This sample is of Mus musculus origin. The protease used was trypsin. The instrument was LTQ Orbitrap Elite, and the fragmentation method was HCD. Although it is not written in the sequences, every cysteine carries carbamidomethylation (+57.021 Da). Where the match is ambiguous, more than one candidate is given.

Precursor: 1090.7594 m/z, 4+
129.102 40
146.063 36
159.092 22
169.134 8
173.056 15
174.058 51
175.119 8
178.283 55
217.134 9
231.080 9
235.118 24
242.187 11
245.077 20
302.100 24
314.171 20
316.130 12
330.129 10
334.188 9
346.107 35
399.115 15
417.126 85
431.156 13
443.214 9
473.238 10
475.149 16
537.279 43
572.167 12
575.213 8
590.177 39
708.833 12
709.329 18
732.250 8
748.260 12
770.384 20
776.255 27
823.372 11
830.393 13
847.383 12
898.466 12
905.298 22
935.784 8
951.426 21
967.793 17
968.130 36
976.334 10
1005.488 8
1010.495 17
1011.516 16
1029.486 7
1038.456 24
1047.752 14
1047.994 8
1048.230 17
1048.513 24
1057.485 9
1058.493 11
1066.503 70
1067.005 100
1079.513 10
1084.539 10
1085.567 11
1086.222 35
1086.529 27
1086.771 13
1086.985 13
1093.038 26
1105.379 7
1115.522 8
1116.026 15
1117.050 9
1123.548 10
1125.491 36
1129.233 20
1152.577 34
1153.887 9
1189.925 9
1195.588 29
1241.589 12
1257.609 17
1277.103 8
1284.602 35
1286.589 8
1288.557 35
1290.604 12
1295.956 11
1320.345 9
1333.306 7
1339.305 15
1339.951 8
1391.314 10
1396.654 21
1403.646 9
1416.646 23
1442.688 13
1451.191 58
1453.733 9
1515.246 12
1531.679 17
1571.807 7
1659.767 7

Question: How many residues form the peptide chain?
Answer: Length: 38 residues.

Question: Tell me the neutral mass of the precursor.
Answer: It is 4359.008 Da, since (m/z − 1.00728) × 4 gives that value.

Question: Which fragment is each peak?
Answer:
m/z 175.119: y_1
m/z 537.279: y_4
m/z 709.329: y_6
m/z 823.372: y_7
m/z 951.426: y_9
m/z 1038.456: y_10
m/z 1125.491: y_11
m/z 1288.557: y_12
m/z 1416.646: y_13
m/z 708.833: y_13++
m/z 1531.679: y_14
m/z 1659.767: y_15
m/z 830.393: y_15++
m/z 1066.503: y_19++
m/z 1116.026: y_20++
m/z 1284.602: y_23++
m/z 1451.191: y_26++
m/z 967.793: y_26+++
m/z 1515.246: y_27++
m/z 1010.495: y_27+++
m/z 1152.577: y_31+++
m/z 1195.588: y_32+++
m/z 1257.609: y_33+++
m/z 1295.956: y_34+++
m/z 174.058: b_1
m/z 231.080: b_2
m/z 346.107: b_3
m/z 475.149: b_4
m/z 590.177: b_5
m/z 776.255: b_6
m/z 905.298: b_7
m/z 976.334: b_8
m/z 1105.379: b_9
m/z 847.383: b_14++
m/z 1442.688: y_26-NH3++
m/z 572.167: b_5-H2O
m/z 146.063: a_1
m/z 748.260: a_6
m/z 173.056: internal-GD
m/z 235.118: internal-PH
m/z 242.187: internal-LK
m/z 245.077: internal-DE
m/z 302.100: internal-GDE
m/z 314.171: internal-AEI
m/z 316.130: internal-WE
m/z 330.129: internal-EAE
m/z 334.188: internal-PHV
m/z 417.126: internal-GDED
m/z 431.156: internal-EDW
m/z 443.214: internal-EAEI
m/z 473.238: internal-PVFE
m/z 159.092: imm. W
m/z 968.130: y_26+++ isotope
m/z 1067.005: y_19++ isotope

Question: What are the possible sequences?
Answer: (+42.01)-MGDEDWEAEILKPHVSSYVPVFEKDKYSSGANGDTFNR
ID confidence: 0.99